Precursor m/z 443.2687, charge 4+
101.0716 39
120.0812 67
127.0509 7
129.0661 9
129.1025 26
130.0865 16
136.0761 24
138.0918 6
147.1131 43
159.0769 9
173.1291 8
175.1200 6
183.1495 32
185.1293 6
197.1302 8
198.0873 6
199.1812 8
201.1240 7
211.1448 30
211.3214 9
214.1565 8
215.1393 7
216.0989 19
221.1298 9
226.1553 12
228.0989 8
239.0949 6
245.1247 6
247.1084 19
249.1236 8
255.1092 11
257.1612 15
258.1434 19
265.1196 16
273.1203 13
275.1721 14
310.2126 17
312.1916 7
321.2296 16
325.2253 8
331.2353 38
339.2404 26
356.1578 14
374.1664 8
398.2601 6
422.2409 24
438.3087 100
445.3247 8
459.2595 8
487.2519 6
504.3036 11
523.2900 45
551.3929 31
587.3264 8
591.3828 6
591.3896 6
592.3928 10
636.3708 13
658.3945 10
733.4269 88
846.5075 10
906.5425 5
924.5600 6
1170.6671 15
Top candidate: KPIVITGSQIPITFQK (very strong)
Modifications: none; Molecular formula: C83H140N20O22; Calculated monoisotopic mass: 1769.0451 Da; Precursor mass error: +0.3 ppm; Backbone bonds with an ion: 11 of 15; Species: Bacillus subtilis; Precursor neutral mass: 1769.046 Da; Residues whose order the peaks leave open: K1-P2, T6-Q9
Peak assignments: 101.0716 is Imm-Q; 120.0812 is Imm-F; 129.1025 is y1-H2O; 130.0865 is y1-NH3; 138.0918 is y2 2+; 147.1131 is y1; 159.0769 is internal TG; 197.1302 is internal IT-H2O; 198.0873 is internal SQ-H2O; 211.1448 is b4-NH3 2+; 215.1393 is internal IT; 216.0989 is internal SQ; 221.1298 is internal TF-CO; 226.1553 is b2; 249.1236 is internal TF; 255.1092 is internal GSQ-H2O; 257.1612 is y2-H2O; 258.1434 is y2-NH3; 273.1203 is internal GSQ; 275.1721 is y2; 310.2126 is internal PIV; 312.1916 is internal PIT; 321.2296 is b3-H2O; 339.2404 is b3; 374.1664 is internal TGSQ; 422.2409 is y3; 438.3087 is b4; 459.2595 is internal PITF; 523.2900 is y4; 551.3929 is b5; 636.3708 is y5; 733.4269 is y6; 846.5075 is y7; 906.5425 is b9-H2O; 924.5600 is b9

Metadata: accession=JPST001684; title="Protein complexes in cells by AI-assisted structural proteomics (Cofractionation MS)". organism=Bacillus subtilis subsp. subtilis str. 168. Protease used: trypsin. The instrument was Q Exactive.